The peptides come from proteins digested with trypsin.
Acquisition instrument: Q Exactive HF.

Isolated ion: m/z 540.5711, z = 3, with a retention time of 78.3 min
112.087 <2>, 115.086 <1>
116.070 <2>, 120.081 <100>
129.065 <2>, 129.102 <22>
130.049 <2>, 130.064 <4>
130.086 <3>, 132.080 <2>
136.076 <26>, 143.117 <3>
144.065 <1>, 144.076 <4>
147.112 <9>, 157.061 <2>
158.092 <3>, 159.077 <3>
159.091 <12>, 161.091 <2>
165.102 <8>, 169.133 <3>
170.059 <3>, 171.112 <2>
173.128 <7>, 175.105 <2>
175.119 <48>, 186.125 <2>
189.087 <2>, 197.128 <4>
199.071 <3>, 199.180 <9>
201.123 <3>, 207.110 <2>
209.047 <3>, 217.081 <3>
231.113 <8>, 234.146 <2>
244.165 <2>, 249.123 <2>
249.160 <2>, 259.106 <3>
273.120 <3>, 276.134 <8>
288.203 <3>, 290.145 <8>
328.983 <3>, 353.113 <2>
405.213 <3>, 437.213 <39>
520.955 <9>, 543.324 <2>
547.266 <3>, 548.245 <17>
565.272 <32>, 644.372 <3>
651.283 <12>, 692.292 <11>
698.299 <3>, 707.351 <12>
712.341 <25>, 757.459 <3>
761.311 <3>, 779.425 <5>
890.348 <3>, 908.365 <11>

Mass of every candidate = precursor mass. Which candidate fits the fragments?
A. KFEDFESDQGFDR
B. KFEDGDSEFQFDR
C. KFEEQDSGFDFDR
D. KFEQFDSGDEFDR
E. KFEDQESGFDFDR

Option B: KFEDGDSEFQFDR. Matched b and y ions: 4 for A, 8 for B, 4 for C, 4 for D and 4 for E.

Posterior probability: 99%
Identified fragments: 112.087 immonium R-NH3, 120.081 immonium F, 158.092 y1-NH3, 175.119 y1, 189.087 internal SE-CO, 199.071 internal SE-H2O, 217.081 internal SE, 273.120 y2-NH3, 276.134 internal FQ, 290.145 y2, 405.213 b3, 437.213 y3, 547.266 y4-H2O, 548.245 y4-NH3, 565.272 y4, 692.292 b6, 712.341 y5, 761.311 b7-H2O, 890.348 b8-H2O, 908.365 b8